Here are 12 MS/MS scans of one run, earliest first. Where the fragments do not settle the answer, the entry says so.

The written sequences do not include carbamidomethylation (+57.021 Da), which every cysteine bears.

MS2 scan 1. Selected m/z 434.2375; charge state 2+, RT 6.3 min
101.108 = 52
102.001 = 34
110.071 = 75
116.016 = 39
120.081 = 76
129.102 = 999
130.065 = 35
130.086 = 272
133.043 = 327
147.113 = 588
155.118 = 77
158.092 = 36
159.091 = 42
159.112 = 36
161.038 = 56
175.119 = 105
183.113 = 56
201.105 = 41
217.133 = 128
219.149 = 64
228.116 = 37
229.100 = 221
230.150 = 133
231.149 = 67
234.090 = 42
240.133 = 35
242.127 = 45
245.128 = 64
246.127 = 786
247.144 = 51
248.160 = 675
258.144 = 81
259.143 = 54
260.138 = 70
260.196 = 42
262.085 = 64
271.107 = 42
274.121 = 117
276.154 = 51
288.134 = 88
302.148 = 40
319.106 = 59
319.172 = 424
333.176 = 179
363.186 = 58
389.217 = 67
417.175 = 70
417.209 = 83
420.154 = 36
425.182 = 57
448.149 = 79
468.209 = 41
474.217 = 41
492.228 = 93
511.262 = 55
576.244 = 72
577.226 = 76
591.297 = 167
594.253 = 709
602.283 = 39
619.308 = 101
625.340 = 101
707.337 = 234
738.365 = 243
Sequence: KFVEDTK via the M+1 peak - 99%
Molecular formula: C39H63N9O13
Intensity explained: 40%
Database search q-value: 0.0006
Residues whose order the peaks leave open: none
Assignments: 101.108 -> a1; 120.081 -> Imm-F; 129.102 -> y1-18; 130.086 -> y1-17; 147.113 -> y1; 230.150 -> y2-18; 248.160 -> y2; 259.143 -> b2-17; 363.186 -> y3; 474.217 -> y4-18; 492.228 -> y4; 591.297 -> y5; 602.283 -> b5-17; 619.308 -> b5; 738.365 -> y6

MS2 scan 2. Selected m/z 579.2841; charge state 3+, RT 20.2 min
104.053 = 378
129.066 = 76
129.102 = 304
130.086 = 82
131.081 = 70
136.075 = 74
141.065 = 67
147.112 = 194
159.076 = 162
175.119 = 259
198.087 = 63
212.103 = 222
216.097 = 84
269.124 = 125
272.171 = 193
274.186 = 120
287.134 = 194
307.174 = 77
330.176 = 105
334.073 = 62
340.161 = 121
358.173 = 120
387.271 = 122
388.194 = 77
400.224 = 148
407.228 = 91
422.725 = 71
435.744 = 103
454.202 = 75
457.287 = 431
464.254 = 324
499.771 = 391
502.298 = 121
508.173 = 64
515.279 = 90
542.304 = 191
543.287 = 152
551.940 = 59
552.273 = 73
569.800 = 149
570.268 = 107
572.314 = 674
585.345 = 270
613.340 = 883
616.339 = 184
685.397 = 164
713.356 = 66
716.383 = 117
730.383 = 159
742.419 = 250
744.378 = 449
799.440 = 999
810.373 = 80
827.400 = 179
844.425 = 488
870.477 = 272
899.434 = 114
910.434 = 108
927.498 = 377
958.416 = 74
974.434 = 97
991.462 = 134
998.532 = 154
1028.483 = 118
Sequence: LRASNAMM[+15.9949]NNNDLVR via the M+1 peak - 99%
Molecular formula: C68H119N25O24S2
Intensity explained: 35%
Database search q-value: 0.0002
From protein: Tropomodulin-1 (TMOD1, P28289)
Location: 326-340
Residues whose order the peaks leave open: L1-N5
Assignments: 104.053 -> Imm-M; 175.119 -> y1; 274.186 -> y2; 307.174 -> b6^2+; 387.271 -> y3; 502.298 -> y4; 542.304 -> b5; 585.345 -> a6; 613.340 -> b6; 616.339 -> y5; 713.356 -> y6-17; 716.383 -> a7; 730.383 -> y6; 744.378 -> b7; 827.400 -> y7-17; 844.425 -> y7; 974.434 -> y8-17; 991.462 -> y8

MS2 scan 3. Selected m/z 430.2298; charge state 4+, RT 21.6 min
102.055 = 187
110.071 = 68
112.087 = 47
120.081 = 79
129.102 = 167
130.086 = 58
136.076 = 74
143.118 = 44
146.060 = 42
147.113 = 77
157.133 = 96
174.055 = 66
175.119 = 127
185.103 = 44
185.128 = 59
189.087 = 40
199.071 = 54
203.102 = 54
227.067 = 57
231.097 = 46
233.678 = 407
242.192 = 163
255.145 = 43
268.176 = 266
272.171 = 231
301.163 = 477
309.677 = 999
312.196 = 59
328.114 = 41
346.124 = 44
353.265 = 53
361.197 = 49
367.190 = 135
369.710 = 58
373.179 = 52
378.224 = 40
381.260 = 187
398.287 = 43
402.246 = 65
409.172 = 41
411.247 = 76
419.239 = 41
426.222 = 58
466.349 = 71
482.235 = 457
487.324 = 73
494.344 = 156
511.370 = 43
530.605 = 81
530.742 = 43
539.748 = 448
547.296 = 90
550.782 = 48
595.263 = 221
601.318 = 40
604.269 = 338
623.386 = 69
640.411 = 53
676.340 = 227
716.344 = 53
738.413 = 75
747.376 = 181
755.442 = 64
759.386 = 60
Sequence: KRLIEDTEDW[+3.9949]RPR - 90%
Molecular formula: C73H120N24O24
Intensity explained: 67%
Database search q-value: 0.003
From protein: PDZ and LIM domain protein 5 (PDLIM5, Q96HC4)
Location: 262-274
Residues whose order the peaks leave open: R2-L3, T7-E8, W10-R11
Assignments: 102.055 -> Imm-E; 112.087 -> Imm-R-17; 175.119 -> y1; 203.102 -> internal-TE-28; 231.097 -> internal-TE; 255.145 -> y2-17; 268.176 -> b2-17; 272.171 -> y2; 301.163 -> y4-17^2+; 309.677 -> y4^2+; 312.196 -> b5-17^2+; 328.114 -> internal-EDT-18; 346.124 -> internal-EDT; 367.190 -> y5^2+; 369.710 -> b6-17^2+; 378.224 -> b6^2+; 381.260 -> b3-17; 398.287 -> b3; 411.247 -> y3-17; 482.235 -> y7^2+; 494.344 -> b4-17; 511.370 -> b4; 530.605 -> y12^3+; 530.742 -> y8-18^2+; 539.748 -> y8^2+; 550.782 -> b9^2+; 595.263 -> y9-18^2+; 601.318 -> y4-17; 604.269 -> y9^2+; 623.386 -> b5-17; 640.411 -> b5; 716.344 -> y5-17; 738.413 -> b6-17; 755.442 -> b6

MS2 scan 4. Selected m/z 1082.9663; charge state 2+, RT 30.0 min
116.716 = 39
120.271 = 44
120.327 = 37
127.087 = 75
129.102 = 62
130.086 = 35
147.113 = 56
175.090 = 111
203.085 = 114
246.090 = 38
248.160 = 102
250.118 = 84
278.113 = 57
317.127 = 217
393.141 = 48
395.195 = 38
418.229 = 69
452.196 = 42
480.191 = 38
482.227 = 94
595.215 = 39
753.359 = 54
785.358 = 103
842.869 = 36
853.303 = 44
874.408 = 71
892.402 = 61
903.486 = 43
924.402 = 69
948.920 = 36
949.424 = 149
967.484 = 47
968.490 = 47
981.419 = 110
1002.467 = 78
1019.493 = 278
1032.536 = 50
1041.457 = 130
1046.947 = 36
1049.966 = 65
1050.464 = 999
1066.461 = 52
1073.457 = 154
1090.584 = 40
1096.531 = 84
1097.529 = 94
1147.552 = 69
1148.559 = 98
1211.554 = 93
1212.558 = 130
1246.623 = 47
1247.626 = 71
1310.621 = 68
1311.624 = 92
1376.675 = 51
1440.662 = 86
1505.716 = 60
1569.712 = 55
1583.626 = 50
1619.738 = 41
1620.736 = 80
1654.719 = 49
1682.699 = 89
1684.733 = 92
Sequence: AMNYDEEVDETREVSM[+15.9949]TK via the M+2 peak - 99%
Molecular formula: C87H139N23O37S2
Intensity explained: 61%
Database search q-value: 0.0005
From protein: Titin (TTN, Q8WZ42)
Location: 32148-32165
Residues whose order the peaks leave open: A1-M2, T11-V14
Assignments: 129.102 -> y1-18; 130.086 -> y1-17; 147.113 -> y1; 175.090 -> a2; 203.085 -> b2; 248.160 -> y2; 317.127 -> b3; 393.141 -> internal-NYD; 395.195 -> y3; 418.229 -> y4-64; 452.196 -> a4; 480.191 -> b4; 482.227 -> y4; 595.215 -> b5; 853.303 -> b7; 903.486 -> y8-64; 967.484 -> y8; 968.490 -> y8 13C; 1032.536 -> y9-64; 1049.966 -> parent-64^2+; 1050.464 -> parent-64^2+ 13C; 1073.457 -> parent-17^2+; 1096.531 -> y9; 1097.529 -> y9 13C; 1147.552 -> y10-64; 1148.559 -> y10-64 13C; 1211.554 -> y10; 1212.558 -> y10 13C; 1246.623 -> y11-64; 1247.626 -> y11-64 13C; 1310.621 -> y11; 1311.624 -> y11 13C; 1619.738 -> y14-64; 1620.736 -> y14-64 13C

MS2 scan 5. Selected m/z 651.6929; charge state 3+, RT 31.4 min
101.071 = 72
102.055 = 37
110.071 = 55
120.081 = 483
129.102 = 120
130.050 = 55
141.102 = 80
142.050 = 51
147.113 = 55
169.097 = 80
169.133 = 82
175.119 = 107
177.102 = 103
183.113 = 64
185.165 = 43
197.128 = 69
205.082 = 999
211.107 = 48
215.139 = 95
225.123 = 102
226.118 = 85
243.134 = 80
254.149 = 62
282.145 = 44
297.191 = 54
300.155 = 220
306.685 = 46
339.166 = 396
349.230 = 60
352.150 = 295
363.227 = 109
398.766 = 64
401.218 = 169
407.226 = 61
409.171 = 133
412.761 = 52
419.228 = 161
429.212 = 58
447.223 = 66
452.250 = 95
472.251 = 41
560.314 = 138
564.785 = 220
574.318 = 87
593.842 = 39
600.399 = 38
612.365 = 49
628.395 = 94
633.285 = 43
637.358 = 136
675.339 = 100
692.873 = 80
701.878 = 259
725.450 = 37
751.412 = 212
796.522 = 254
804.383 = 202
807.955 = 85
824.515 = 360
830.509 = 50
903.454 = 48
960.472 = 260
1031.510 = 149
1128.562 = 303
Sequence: KRVMIPVPAGVEDGQTVR via the M+1 peak - 90%
Molecular formula: C84H146N26O25S
Intensity explained: 32%
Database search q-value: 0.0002
From protein: DnaJ homolog subfamily A member 3, mitochondrial (DNAJA3, Q96EY1)
Location: 302-319
Residues whose order the peaks leave open: K1-I5, G14-V17
Assignments: 101.071 -> Imm-Q; 102.055 -> Imm-E; 175.119 -> y1; 226.118 -> internal-PAG; 363.227 -> b6^2+; 412.761 -> b7^2+; 560.314 -> y5; 564.785 -> y11^2+; 600.399 -> a5; 628.395 -> b5; 675.339 -> y6; 725.450 -> b6; 796.522 -> a7; 804.383 -> y7; 824.515 -> b7; 903.454 -> y8; 960.472 -> y9; 1031.510 -> y10; 1128.562 -> y11

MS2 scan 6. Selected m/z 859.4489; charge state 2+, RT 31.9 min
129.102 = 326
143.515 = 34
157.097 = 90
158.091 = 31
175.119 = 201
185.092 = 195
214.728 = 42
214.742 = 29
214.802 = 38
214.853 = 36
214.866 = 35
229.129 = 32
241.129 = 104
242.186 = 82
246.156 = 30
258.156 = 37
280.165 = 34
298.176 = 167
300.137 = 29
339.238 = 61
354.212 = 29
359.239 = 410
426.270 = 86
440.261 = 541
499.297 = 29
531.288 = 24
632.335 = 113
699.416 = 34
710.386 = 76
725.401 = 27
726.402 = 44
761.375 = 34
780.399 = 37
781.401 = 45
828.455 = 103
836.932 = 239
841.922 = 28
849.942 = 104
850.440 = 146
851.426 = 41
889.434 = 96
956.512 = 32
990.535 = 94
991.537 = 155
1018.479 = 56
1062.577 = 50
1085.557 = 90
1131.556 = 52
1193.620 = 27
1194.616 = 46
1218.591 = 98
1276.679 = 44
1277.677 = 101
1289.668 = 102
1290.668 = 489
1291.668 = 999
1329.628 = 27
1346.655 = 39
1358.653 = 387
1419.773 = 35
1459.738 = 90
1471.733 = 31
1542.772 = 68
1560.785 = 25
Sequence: TRLQSLEQETGDIAR via the M+1 peak - 99%
Molecular formula: C70H121N23O27
Intensity explained: 36%
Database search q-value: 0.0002
From protein: Obscurin (OBSCN, Q5VST9)
Location: 4072-4086
Residues whose order the peaks leave open: T1-R2, G11-D12
Assignments: 158.091 -> y1-17; 175.119 -> y1; 229.129 -> y2-17; 241.129 -> b2-17; 246.156 -> y2; 258.156 -> b2; 354.212 -> b3-17; 359.239 -> y3; 499.297 -> b4; 531.288 -> y5; 632.335 -> y6; 699.416 -> b6; 761.375 -> y7; 828.455 -> b7; 849.942 -> parent-18^2+; 850.440 -> parent-17^2+; 889.434 -> y8; 956.512 -> b8; 1018.479 -> y9; 1085.557 -> b9; 1131.556 -> y10; 1218.591 -> y11; 1329.628 -> y12-17; 1346.655 -> y12; 1358.653 -> b12; 1459.738 -> y13; 1471.733 -> b13; 1542.772 -> b14

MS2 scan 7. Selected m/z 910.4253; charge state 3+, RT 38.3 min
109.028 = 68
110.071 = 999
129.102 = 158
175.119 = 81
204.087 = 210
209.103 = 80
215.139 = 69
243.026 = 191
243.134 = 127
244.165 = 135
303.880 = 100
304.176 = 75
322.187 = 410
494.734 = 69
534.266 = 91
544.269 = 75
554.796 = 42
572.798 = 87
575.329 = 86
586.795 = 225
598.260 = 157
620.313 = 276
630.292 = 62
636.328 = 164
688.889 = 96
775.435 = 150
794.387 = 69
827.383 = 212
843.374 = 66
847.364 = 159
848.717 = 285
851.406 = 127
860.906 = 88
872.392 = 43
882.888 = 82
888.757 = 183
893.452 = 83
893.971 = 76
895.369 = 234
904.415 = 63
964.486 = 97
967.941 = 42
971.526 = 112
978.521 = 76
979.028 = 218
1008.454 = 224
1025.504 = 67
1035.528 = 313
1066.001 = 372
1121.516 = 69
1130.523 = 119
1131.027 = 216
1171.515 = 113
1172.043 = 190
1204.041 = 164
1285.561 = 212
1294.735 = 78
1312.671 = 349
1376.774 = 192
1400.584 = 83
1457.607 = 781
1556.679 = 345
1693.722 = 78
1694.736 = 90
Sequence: LAHM[+15.9949]EPVVAAHVGDNYLCDYQGPR via the M+1 peak - 99%
Molecular formula: C118H178N34O37S2
Intensity explained: 71%
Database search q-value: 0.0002
From protein: Haloacid dehalogenase-like hydrolase domain-containing protein 3 (HDHD3, Q9BSH5)
Location: 179-202
Residues whose order the peaks leave open: P6-V7, C18-D19, Y20-P23
Assignments: 110.071 -> Imm-H; 175.119 -> y1; 209.103 -> internal-AH; 304.176 -> b3-18; 322.187 -> b3; 534.266 -> b5-64; 575.329 -> internal-PVVAAH; 586.795 -> b11^2+; 598.260 -> b5; 620.313 -> y5; 636.328 -> b12^2+; 794.387 -> b7; 847.364 -> y14^2+; 848.717 -> y22^3+; 860.906 -> b16^2+; 872.392 -> y23^3+; 882.888 -> y15^2+; 888.757 -> parent-64^3+; 893.452 -> b8; 895.369 -> y7; 904.415 -> parent-17^3+; 964.486 -> b9; 967.941 -> y17^2+; 971.526 -> b10-64; 1008.454 -> y8; 1035.528 -> b10; 1066.001 -> y19^2+; 1121.516 -> y20-18^2+; 1130.523 -> y20^2+; 1131.027 -> y20^2+ 13C; 1171.515 -> y9; 1172.043 -> y21-64^2+; 1204.041 -> y21^2+; 1285.561 -> y10; 1400.584 -> y11; 1457.607 -> y12; 1556.679 -> y13; 1693.722 -> y14; 1694.736 -> y14 13C

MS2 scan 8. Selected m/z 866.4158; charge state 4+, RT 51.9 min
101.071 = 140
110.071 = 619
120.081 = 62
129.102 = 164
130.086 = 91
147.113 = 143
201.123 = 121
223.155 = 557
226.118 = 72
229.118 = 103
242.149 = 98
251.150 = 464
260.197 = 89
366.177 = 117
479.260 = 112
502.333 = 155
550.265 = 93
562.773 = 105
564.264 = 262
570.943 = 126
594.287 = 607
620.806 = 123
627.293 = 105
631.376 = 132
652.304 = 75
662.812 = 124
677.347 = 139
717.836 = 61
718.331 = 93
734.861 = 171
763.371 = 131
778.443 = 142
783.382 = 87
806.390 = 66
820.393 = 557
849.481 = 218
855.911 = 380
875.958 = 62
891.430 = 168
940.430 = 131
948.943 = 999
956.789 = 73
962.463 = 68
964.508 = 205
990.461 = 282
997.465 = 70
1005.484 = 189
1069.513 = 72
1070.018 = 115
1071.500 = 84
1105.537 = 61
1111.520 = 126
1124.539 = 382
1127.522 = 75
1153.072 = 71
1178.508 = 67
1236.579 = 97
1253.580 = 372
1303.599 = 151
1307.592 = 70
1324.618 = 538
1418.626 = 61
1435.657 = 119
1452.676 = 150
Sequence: HIDIDPNNAHILDGNAADLQAECDAFENKIK via the M+1 peak - 99%
Molecular formula: C147H229N43O52S
Intensity explained: 92%
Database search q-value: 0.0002
From protein: Glucosamine-6-phosphate deaminase 2 (GNPDA2, Q8TDQ7)
Location: 96-126
Residues whose order the peaks leave open: H1-I2, P6-A9, N28-K29
Assignments: 101.071 -> Imm-Q; 110.071 -> Imm-H; 120.081 -> Imm-F; 129.102 -> y1-18; 130.086 -> y1-17; 147.113 -> y1; 201.123 -> internal-ID-28; 223.155 -> a2; 229.118 -> internal-ID; 242.149 -> internal-LQ; 251.150 -> b2; 260.197 -> y2; 366.177 -> b3; 479.260 -> b4; 502.333 -> y4; 562.773 -> y9^2+; 564.264 -> b10^2+; 570.943 -> b16^3+; 594.287 -> b5; 620.806 -> b11^2+; 627.293 -> y10^2+; 631.376 -> y5; 662.812 -> y11^2+; 677.347 -> b12^2+; 717.836 -> y12-18^2+; 718.331 -> y12-17^2+; 734.861 -> b13^2+; 763.371 -> b14^2+; 778.443 -> y6; 783.382 -> y13^2+; 820.393 -> b15^2+; 849.481 -> y7; 855.911 -> b16^2+; 891.430 -> b17^2+; 940.430 -> b18-17^2+; 948.943 -> b18^2+; 956.789 -> y26^3+; 962.463 -> a9; 964.508 -> y8; 990.461 -> b9; 997.465 -> y18^2+; 1005.484 -> b19^2+; 1069.513 -> b20^2+; 1070.018 -> b20^2+ 13C; 1111.520 -> y20^2+; 1124.539 -> y9; 1127.522 -> b10; 1253.580 -> y10; 1307.592 -> y11-17; 1324.618 -> y11; 1435.657 -> y12-17; 1452.676 -> y12

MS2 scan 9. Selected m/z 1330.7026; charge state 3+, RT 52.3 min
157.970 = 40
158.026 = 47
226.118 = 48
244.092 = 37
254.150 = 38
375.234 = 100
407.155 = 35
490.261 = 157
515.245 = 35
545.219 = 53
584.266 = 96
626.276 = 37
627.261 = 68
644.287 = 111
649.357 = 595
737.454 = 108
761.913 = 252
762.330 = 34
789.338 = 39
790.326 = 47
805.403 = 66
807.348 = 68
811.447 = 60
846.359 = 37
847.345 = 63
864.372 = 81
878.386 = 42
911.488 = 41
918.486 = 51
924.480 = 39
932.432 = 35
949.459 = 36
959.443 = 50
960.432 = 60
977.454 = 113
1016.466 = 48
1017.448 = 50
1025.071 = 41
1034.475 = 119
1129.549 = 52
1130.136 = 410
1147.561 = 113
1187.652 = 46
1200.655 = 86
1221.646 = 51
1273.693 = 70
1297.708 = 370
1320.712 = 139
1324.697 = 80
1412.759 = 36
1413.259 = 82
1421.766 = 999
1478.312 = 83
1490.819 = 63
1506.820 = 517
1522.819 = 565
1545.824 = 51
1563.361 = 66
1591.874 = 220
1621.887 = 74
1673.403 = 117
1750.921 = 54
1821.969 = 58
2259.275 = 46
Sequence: VTAENEYGIGLPAQTADPIKVAEVPQPPGKITVDDVTR via the M+1 peak - 99%
Molecular formula: C176H286N46O59
Intensity explained: 91%
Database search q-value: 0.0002
From protein: Titin (TTN, Q8WZ42)
Location: 24034-24071
Residues whose order the peaks leave open: V1-N5, P12-Q14, T15-A16, P18-I19, K20-V21, P25-Q26, P28-K30, T32-D34, V36-R38
Assignments: 226.118 -> internal-PQ; 244.092 -> internal-EN; 254.150 -> b3-18; 375.234 -> y3; 407.155 -> internal-NEY; 490.261 -> y4; 515.245 -> b5; 584.266 -> internal-PAQTAD; 626.276 -> b6-18; 627.261 -> b6-17; 644.287 -> b6; 649.357 -> y12^2+; 761.913 -> y14^2+; 789.338 -> b7-18; 790.326 -> b7-17; 805.403 -> y7; 807.348 -> b7; 811.447 -> y15^2+; 846.359 -> b8-18; 847.345 -> b8-17; 864.372 -> b8; 911.488 -> y17^2+; 918.486 -> y8; 949.459 -> a9; 959.443 -> b9-18; 960.432 -> b9-17; 977.454 -> b9; 1016.466 -> b10-18; 1017.448 -> b10-17; 1025.071 -> y19^2+; 1034.475 -> b10; 1129.549 -> b11-18; 1130.136 -> y21^2+; 1147.561 -> b11; 1187.652 -> y22^2+; 1200.655 -> y11; 1273.693 -> y24^2+; 1297.708 -> y12; 1324.697 -> parent-17^3+; 1412.759 -> y27-18^2+; 1413.259 -> y27-17^2+; 1421.766 -> y27^2+; 1478.312 -> y28^2+; 1506.820 -> y29^2+; 1522.819 -> y14; 1563.361 -> y30^2+; 1591.874 -> y31^2+; 1621.887 -> y15; 1673.403 -> y32^2+; 1750.921 -> y16; 1821.969 -> y17; 2259.275 -> y21

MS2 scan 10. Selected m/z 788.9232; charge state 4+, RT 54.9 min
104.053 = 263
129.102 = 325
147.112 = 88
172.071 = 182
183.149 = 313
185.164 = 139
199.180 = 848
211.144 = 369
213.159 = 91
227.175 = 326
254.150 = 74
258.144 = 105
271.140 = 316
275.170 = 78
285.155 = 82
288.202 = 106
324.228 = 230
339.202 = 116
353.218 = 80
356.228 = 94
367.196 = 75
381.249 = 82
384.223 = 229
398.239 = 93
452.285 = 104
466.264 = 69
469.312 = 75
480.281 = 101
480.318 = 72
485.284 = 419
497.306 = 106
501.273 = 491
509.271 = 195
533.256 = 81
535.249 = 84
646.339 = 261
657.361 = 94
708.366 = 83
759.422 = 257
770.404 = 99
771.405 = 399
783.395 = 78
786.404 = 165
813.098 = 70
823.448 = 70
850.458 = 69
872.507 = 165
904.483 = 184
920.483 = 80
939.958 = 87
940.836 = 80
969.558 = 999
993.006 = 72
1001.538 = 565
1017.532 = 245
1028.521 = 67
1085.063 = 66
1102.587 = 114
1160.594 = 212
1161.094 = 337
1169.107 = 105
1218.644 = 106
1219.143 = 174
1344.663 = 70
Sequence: unidentified

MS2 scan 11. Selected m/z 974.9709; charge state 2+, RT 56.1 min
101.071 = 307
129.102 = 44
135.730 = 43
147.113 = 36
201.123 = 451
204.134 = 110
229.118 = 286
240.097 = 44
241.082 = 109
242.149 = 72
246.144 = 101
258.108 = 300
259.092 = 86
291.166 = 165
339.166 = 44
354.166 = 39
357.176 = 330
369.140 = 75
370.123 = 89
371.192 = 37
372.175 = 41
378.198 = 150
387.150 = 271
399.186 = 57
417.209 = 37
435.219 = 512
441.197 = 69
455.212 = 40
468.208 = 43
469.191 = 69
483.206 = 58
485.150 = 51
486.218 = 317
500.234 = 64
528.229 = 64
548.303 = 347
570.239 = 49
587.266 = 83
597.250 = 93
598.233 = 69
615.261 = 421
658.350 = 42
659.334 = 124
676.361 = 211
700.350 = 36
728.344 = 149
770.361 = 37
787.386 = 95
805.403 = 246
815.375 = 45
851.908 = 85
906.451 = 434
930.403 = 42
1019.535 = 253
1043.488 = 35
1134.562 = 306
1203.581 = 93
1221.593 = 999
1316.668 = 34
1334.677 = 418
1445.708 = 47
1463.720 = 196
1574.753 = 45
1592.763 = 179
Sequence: N[+0.9840]LQEEISDLTEQLGSSGK - 98%
Molecular formula: C80H133N21O35
Intensity explained: 93%
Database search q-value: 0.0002
From protein: Myosin-7 (MYH7, P12883)
Location: 1504-1521
Residues whose order the peaks leave open: N1-L2
Assignments: 101.071 -> Imm-Q; 129.102 -> y1-18; 147.113 -> y1; 201.123 -> a2; 204.134 -> y2; 229.118 -> b2; 240.097 -> internal-QE-18; 241.082 -> internal-EE-18; 242.149 -> internal-LQ; 258.108 -> internal-QE; 259.092 -> internal-EE; 291.166 -> y3; 339.166 -> b3-18; 354.166 -> internal-EEI-18; 357.176 -> b3; 369.140 -> internal-QEE-18; 371.192 -> internal-LQE; 372.175 -> internal-EEI; 378.198 -> y4; 387.150 -> internal-QEE; 417.209 -> y5-18; 435.219 -> y5; 468.208 -> b4-18; 469.191 -> b4-17; 486.218 -> b4; 500.234 -> internal-LQEE; 548.303 -> y6; 587.266 -> a5; 597.250 -> b5-18; 598.233 -> b5-17; 615.261 -> b5; 658.350 -> y7-18; 659.334 -> y7-17; 676.361 -> y7; 700.350 -> a6; 728.344 -> b6; 787.386 -> y8-18; 805.403 -> y8; 815.375 -> b7; 851.908 -> y16-18^2+; 906.451 -> y9; 930.403 -> b8; 1019.535 -> y10; 1043.488 -> b9; 1134.562 -> y11; 1203.581 -> y12-18; 1221.593 -> y12; 1316.668 -> y13-18; 1334.677 -> y13; 1445.708 -> y14-18; 1463.720 -> y14; 1574.753 -> y15-18; 1592.763 -> y15

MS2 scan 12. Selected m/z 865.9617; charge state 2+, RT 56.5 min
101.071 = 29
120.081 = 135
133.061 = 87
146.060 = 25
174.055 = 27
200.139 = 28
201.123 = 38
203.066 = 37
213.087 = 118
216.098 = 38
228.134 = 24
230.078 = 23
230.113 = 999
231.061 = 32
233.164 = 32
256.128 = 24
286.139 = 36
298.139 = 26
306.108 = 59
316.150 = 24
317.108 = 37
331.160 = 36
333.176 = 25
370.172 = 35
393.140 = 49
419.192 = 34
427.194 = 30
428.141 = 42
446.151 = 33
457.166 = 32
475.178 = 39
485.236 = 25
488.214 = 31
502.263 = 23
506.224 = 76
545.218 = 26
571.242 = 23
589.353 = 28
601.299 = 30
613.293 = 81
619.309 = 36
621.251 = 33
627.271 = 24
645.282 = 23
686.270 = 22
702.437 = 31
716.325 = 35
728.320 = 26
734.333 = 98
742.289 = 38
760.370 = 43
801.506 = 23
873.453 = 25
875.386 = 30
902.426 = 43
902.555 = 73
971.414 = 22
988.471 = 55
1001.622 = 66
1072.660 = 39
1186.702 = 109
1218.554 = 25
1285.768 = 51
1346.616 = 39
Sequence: DNSQ[+0.9840]VNAVTVLTLLDK - 80%; or DN[+0.9840]SQVNAVTVLTLLDK - 15%
From protein: Caveolae-associated protein 2 (CAVIN2, O95810)
Location: 49-64
Assignments, taking the likeliest candidate: 230.078 -> b2; 317.108 -> b3; 428.141 -> b4-18; 446.151 -> b4; 545.218 -> b5; 589.353 -> y5; 702.437 -> y6; 801.506 -> y7; 902.555 -> y8; 1001.622 -> y9; 1072.660 -> y10; 1186.702 -> y11; 1285.768 -> y12

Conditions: The sample originates from Homo sapiens. Deep label-free proteomics of cardiac biopsies taken during mitral valve surgery from patients with mitral valve regurgitation and dilated left atrium but no atrial fibrillation, comparing right atrium, left atrium and left ventricle. These runs cover only right atrial biopsies from three individuals, each pre-fractionated into 12 high-pH fractions. Recorded for this sample: material: right atrium biopsy; clinical group: mitral valve regurgitation; fraction: 8. Protein digestion was performed with trypsin. Fragment spectra were generated by HCD and measured on Q Exactive.